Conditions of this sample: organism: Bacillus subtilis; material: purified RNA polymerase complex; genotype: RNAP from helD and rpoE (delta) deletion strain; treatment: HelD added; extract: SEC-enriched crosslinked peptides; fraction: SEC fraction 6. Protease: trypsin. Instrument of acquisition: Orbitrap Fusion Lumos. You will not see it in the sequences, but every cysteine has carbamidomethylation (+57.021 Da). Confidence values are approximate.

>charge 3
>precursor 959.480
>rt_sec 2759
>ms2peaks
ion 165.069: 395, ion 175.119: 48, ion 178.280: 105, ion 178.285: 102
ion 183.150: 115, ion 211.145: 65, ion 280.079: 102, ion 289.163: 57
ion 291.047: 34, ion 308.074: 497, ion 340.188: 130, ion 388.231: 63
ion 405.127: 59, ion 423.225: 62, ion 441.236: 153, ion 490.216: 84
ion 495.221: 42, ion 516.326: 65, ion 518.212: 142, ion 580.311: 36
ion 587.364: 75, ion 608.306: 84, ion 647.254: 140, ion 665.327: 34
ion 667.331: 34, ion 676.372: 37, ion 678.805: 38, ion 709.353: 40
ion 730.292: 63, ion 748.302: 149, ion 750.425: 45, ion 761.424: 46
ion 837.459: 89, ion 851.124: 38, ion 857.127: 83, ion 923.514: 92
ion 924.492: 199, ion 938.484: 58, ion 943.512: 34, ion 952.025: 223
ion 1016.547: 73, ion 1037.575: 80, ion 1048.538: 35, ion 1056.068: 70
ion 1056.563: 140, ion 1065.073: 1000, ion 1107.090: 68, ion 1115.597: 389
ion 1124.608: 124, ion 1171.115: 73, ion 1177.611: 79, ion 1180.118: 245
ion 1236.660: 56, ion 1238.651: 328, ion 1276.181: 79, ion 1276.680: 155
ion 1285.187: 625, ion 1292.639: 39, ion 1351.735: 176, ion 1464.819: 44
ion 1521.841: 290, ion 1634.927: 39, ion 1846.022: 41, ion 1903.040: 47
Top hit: M[Oxidation]CPIETPEGPNIGLINSLSSYAKVNR (99%)
Mods: oxidation on M1 | Formula: C123H202N34O41S2 | Calculated monoisotopic mass: 2875.4208 Da | Matched intensity: 87% | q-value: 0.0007
Ion assignments: 175.119 -> y1 | 183.150 -> internal-PI-CO | 211.145 -> internal-PI | 280.079 -> a2 | 289.163 -> y2 | 308.074 -> b2 | 340.188 -> internal-PIE | 388.231 -> y3 | 405.127 -> b3 | 441.236 -> internal-PIET | 490.216 -> a4 | 495.221 -> internal-PEGPN | 516.326 -> y4 | 518.212 -> b4 | 587.364 -> y5 | 608.306 -> internal-PEGPNI | 647.254 -> b5 | 667.331 -> internal-PIETPE | 676.372 -> y12(2+) | 730.292 -> b6-H2O | 748.302 -> b6 | 750.425 -> y6 | 761.424 -> y14(2+) | 837.459 -> y7 | 857.127 -> y24(3+) | 923.514 -> y17(2+) | 924.492 -> y8 | 943.512 -> y18-NH3(2+) | 952.025 -> y18(2+) | 1016.547 -> y19(2+) | 1037.575 -> y9 | 1056.068 -> y20-H2O(2+) | 1056.563 -> y20-NH3(2+) | 1065.073 -> y20(2+) | 1107.090 -> y21-NH3(2+) | 1115.597 -> y21(2+) | 1124.608 -> y10 | 1171.115 -> y22-H2O(2+) | 1180.118 -> y22(2+) | 1236.660 -> y23(2+) | 1238.651 -> y11 | 1276.181 -> y24-H2O(2+) | 1276.680 -> y24-NH3(2+) | 1285.187 -> y24(2+) | 1351.735 -> y12 | 1464.819 -> y13 | 1521.841 -> y14 | 1634.927 -> y15 | 1846.022 -> y17 | 1903.040 -> y18